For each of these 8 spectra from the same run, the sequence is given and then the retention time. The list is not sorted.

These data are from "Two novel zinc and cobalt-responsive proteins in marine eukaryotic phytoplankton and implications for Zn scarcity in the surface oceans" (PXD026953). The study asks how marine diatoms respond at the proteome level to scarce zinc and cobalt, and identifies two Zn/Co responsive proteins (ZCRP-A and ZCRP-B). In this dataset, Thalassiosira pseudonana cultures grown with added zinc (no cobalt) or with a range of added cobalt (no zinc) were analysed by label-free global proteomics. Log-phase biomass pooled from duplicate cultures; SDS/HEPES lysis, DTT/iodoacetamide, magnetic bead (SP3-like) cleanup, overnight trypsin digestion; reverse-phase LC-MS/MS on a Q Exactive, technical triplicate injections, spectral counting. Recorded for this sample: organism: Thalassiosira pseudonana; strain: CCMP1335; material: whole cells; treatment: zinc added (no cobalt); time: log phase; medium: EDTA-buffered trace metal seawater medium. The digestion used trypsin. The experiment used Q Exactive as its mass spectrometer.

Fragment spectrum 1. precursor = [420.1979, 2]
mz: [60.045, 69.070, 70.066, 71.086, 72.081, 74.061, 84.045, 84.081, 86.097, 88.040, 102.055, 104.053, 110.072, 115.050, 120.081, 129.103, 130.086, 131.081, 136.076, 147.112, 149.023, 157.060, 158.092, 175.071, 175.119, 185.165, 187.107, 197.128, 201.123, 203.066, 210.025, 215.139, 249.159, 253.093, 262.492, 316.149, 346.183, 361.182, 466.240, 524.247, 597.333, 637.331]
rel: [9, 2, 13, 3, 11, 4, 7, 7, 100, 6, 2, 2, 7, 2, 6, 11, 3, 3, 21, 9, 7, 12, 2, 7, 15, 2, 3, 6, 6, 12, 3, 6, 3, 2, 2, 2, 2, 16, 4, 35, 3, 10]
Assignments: 175.119 = y1, 361.182 = y3, 524.247 = y4, 637.331 = y5, 203.066 = b2, 316.149 = b3, 158.092 = y1-NH3, 60.045 = a1, 175.071 = a2, 84.045 = imm(E-H2O), 86.097 = imm(L/I), 88.040 = imm(D), 102.055 = imm(E), 136.076 = imm(Y)
Putative peptide: SDIYGER (strong, 95%)
RT (min): 39.2

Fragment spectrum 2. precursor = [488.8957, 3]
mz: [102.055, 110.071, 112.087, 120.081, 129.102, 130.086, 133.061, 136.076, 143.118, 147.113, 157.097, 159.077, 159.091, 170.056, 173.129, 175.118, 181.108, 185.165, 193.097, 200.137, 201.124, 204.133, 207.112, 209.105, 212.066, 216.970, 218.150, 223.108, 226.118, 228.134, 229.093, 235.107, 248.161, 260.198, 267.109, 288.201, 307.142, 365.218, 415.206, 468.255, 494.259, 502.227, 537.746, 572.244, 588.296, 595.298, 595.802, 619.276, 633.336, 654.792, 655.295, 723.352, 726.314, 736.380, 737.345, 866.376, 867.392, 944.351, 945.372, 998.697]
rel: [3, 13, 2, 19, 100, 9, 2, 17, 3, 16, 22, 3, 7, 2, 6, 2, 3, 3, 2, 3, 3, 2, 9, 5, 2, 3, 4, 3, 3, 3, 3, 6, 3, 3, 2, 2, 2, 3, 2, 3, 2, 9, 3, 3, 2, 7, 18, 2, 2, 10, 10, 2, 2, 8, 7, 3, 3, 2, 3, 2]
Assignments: 147.113 = y1, 218.150 = y2, 365.218 = y3, 494.259 = y4, 737.345 = y7, 502.227 = y9++, 537.746 = y10++, 619.276 = y11++, 654.792 = y12++, 157.097 = b2, 228.134 = b3, 130.086 = y1-NH3, 201.124 = y2-NH3, 129.102 = a2, 200.137 = a3, 181.108 = AH-CO internal, 207.112 = AY-CO internal, 209.105 = AH internal, 235.107 = AY internal, 267.109 = HE internal, 102.055 = imm(E), 110.071 = imm(H), 120.081 = imm(F), 136.076 = imm(Y), 655.295 = y12++ isotope
Putative peptide: GVAYAHEGADEFAK (very strong, 99%)
RT (min): 74.9

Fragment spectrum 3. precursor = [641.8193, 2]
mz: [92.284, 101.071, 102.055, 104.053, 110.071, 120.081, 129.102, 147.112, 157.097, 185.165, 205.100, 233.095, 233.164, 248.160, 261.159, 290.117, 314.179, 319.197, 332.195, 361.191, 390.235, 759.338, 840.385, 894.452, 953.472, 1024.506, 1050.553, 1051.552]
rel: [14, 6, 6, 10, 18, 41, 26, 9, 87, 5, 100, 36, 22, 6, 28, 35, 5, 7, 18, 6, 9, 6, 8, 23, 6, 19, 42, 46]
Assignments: 147.112 = y1, 248.160 = y2, 319.197 = y3, 390.235 = y4, 894.452 = y8, 1050.553 = y10, 233.095 = b2, 290.117 = b3, 129.102 = y1-H2O, 205.100 = a2, 157.097 = GV internal, 233.164 = FI-CO internal, 261.159 = FI internal, 102.055 = imm(E), 104.053 = imm(M), 120.081 = imm(F), 1051.552 = y10 isotope
Putative peptide: TMGVDFIEAATK (very strong, 99%)
RT (min): 144.8

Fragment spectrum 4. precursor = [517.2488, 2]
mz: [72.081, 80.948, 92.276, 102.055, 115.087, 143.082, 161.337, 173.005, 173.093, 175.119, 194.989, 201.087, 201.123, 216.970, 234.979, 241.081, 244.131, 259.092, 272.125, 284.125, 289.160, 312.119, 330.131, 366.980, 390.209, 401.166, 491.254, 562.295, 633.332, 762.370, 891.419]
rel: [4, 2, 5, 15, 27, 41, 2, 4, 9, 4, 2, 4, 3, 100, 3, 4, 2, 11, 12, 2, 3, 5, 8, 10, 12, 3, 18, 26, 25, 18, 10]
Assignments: 175.119 = y1, 289.160 = y2, 390.209 = y3, 491.254 = y4, 562.295 = y5, 633.332 = y6, 762.370 = y7, 891.419 = y8, 143.082 = b2, 272.125 = b3, 401.166 = b4, 115.087 = a2, 244.131 = a3, 173.093 = AT internal, 201.087 = AE internal, 241.081 = EE-H2O internal, 259.092 = EE internal, 312.119 = AEE-H2O internal, 330.131 = AEE internal, 102.055 = imm(E)
Putative peptide: AAEEAATTNR (very strong, 99%)
RT (min): 13.9

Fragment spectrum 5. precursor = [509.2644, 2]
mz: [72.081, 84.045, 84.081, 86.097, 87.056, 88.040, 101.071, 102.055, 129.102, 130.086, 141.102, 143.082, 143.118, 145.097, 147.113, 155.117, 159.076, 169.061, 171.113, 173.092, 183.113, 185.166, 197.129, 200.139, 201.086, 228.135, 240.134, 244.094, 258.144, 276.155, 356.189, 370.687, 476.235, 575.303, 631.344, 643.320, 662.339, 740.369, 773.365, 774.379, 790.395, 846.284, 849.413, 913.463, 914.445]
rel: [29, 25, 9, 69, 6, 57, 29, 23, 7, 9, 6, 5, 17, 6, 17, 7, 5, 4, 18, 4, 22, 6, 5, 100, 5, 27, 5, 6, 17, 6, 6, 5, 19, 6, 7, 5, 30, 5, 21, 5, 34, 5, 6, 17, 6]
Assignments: 147.113 = y1, 276.155 = y2, 476.235 = y4, 575.303 = y5, 662.339 = y6, 790.395 = y7, 228.135 = b2, 356.189 = b3, 129.102 = y1-H2O, 130.086 = y1-NH3, 258.144 = y2-H2O, 773.365 = y7-NH3, 87.056 = a1, 200.139 = a2, 143.118 = VA-CO internal, 171.113 = VA internal, 173.092 = AE-CO internal, 201.086 = AE internal, 72.081 = imm(V), 84.045 = imm(E-H2O), 84.081 = imm(K-NH3), 86.097 = imm(L/I), 101.071 = imm(Q), 102.055 = imm(E)
Putative peptide: NLQSVAEEK (very strong, 99%)
RT (min): 50.7

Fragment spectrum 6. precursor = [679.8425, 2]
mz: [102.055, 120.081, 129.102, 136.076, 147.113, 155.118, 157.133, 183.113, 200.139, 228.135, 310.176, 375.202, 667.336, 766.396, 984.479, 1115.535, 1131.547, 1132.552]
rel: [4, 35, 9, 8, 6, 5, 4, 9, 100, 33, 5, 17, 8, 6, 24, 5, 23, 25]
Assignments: 147.113 = y1, 310.176 = y2, 667.336 = y6, 984.479 = y9, 1131.547 = y10, 228.135 = b2, 375.202 = b3, 129.102 = y1-H2O, 200.139 = a2, 120.081 = imm(F), 136.076 = imm(Y), 1132.552 = y10 isotope
Putative peptide: NLFSMVNSGVYK (very strong, 99%)
RT (min): 161.6

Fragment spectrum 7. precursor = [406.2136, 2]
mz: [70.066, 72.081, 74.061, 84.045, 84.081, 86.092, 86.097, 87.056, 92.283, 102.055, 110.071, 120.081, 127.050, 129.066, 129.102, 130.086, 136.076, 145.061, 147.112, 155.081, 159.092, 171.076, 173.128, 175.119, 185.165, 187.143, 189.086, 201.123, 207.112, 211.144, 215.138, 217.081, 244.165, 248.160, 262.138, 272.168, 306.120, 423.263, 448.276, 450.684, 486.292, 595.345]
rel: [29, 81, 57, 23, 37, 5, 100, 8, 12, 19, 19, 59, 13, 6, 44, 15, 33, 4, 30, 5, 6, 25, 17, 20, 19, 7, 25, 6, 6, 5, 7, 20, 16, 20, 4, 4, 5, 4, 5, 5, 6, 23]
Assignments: 147.112 = y1, 248.160 = y2, 448.276 = y4, 595.345 = y5, 217.081 = b2, 129.102 = y1-H2O, 130.086 = y1-NH3, 74.061 = a1, 189.086 = a2, 173.128 = SI-CO internal, 187.143 = IT-CO internal, 201.123 = SI internal, 215.138 = IT internal, 84.081 = imm(K-NH3), 86.097 = imm(L/I), 120.081 = imm(F)
Putative peptide: TDFSITK (strong, 90%)
RT (min): 66.7

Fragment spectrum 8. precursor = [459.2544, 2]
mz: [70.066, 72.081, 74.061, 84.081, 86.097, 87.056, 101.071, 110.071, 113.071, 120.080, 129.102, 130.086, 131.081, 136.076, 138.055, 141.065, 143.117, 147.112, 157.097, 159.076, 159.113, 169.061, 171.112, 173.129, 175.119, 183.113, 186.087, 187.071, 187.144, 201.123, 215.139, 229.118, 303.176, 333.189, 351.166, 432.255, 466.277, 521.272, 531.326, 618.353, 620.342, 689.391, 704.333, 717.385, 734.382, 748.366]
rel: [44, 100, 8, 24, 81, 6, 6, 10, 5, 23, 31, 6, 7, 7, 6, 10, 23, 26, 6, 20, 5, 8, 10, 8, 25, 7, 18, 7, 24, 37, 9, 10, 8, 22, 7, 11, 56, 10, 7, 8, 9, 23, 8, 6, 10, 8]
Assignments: 175.119 = y1, 333.189 = y3, 432.255 = y4, 531.326 = y5, 618.353 = y6, 689.391 = y7, 229.118 = b2, 201.123 = a2, 72.081 = imm(V), 74.061 = imm(T)
Putative peptide: EVASVVGTR (very strong, 99%)
RT (min): 45.9